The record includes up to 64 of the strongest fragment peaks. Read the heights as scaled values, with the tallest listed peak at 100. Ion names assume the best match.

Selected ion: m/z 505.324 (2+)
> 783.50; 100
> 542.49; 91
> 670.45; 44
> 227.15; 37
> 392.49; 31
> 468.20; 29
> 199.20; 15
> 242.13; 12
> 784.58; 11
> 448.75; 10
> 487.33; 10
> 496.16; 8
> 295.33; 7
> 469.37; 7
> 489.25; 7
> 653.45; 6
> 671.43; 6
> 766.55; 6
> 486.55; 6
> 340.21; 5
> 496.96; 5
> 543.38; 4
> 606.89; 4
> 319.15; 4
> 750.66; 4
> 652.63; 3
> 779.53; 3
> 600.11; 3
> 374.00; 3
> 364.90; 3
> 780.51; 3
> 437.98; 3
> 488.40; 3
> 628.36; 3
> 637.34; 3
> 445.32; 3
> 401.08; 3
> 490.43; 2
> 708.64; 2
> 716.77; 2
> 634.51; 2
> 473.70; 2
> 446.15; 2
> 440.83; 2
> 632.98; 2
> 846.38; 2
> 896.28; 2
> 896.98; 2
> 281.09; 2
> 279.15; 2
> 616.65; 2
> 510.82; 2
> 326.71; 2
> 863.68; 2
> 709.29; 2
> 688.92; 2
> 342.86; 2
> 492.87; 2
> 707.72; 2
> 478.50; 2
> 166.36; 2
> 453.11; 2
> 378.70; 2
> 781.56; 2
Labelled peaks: 445.32 y4 | 542.49 y5 +P | 670.45 y6 +Q | 783.50 y7 +L | 392.49 y7²⁺ | 448.75 y8²⁺ +L | 227.15 b2 +IL | 340.21 b3 +L | 468.20 b4 +Q | 750.66 b7 +PAN | 242.13 y2-H2O | 653.45 y6-NH3 | 766.55 y7-NH3 | 199.20 a2 | 496.16 prec-H2O²⁺ | 469.37 b4 isotope | 543.38 y5 isotope | 671.43 y6 isotope | 784.58 y7 isotope
Possible identities:
- ILLQPANLK [99%]
Molecular formula: C47H84N12O12; Backbone bonds with an ion: 6 of 8; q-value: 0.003; Precursor neutral mass: 1008.633 Da

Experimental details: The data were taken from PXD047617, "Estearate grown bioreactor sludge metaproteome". The sample: organism: bioreactor sludge metagenome; material: anaerobic bioreactor sludge; extract: SDS-PAGE gel fraction, trypsin digest; method: nanoLC-MS/MS, LTQ-Orbitrap. The peptides result from digestion with trypsin. The experiment used CID for fragmentation. The fragment scans are low resolution (about ±0.5 m/z).